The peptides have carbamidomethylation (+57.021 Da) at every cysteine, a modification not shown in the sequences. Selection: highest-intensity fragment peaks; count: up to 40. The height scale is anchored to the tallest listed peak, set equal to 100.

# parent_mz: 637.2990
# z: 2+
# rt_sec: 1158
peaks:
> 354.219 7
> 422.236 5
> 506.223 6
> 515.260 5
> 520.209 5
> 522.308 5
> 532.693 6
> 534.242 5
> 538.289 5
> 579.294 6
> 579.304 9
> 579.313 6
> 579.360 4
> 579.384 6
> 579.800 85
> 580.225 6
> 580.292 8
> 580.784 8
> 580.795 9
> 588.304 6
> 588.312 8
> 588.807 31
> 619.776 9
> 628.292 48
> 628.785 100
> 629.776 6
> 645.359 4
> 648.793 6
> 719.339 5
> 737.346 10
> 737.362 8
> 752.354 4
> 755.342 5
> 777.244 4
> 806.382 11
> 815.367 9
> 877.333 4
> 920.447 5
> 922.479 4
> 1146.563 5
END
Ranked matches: {"QKLS(ph)ECSLTK": "good"}
Mods: phosphorylation on S4
Molecular formula: C49H89N14O21PS
Calculated monoisotopic mass: 1272.5785 Da
Mass error: +3.9 ppm
Intensity explained: 41%
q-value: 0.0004
Protein's organism: Homo sapiens
Stretches of unproven order: Q1-S4, E5-K10
What each peak is:
628.785  p-17(2+)
628.292  p-18(2+)
806.382  y7-98
737.346  y6
815.367  b7-98
588.312  p-98(2+)
520.209  b4-17
515.260  b9-98(2+)
719.339  y6-18

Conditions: Organism: Homo sapiens. Conditions of this sample: strain: HEK293T; material: cell lysate; extract: TiO2 phosphopeptide enrichment. enzyme=trypsin.